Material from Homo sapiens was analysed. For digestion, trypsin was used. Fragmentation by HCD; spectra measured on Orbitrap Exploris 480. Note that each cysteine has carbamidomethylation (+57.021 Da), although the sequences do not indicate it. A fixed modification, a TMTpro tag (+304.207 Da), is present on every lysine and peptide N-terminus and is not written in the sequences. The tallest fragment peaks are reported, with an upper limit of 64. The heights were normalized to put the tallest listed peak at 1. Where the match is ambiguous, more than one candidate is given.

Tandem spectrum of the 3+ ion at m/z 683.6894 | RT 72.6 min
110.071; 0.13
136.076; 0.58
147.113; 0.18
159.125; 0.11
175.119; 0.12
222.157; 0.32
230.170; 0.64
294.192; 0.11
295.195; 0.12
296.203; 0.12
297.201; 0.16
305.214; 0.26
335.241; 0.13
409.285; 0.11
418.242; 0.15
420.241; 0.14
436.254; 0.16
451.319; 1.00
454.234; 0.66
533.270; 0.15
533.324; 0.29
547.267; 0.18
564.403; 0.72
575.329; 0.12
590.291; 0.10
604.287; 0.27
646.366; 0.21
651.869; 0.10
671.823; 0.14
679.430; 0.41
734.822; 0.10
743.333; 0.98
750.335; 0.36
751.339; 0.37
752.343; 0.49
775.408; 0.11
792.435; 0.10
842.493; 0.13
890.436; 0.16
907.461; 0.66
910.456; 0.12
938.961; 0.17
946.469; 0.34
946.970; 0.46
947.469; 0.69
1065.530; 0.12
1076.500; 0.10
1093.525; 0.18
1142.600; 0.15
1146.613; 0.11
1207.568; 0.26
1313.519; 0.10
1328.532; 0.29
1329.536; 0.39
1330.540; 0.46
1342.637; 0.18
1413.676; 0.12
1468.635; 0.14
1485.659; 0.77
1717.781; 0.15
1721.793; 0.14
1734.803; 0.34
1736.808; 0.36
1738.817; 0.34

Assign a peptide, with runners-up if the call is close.
MRAEDGENYDIK [high]

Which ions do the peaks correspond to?
136.076 = immonium Y, 305.214 = tag ion, 436.254 = b1, 451.319 = y1, 454.234 = b5²⁺, 547.267 = b7²⁺, 564.403 = y2, 575.329 = b2-NH3, 604.287 = b8²⁺, 646.366 = b3-NH3, 679.430 = y3, 734.822 = b10-NH3²⁺, 743.333 = b10²⁺, 775.408 = b4-NH3, 792.435 = b4, 842.493 = y4, 890.436 = b5-NH3, 907.461 = b5, 946.469 = b6-H2O, 1065.530 = a7, 1076.500 = b7-NH3, 1093.525 = b7, 1142.600 = y7, 1207.568 = b8, 1468.635 = b10-NH3, 1485.659 = b10

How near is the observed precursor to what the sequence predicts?
The computed m/z is 683.6904; the error is therefore -1.5 ppm.

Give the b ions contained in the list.
b1, b4, b5, b7, b8 and b10.

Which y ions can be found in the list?
y1, y2, y3, y4 and y7.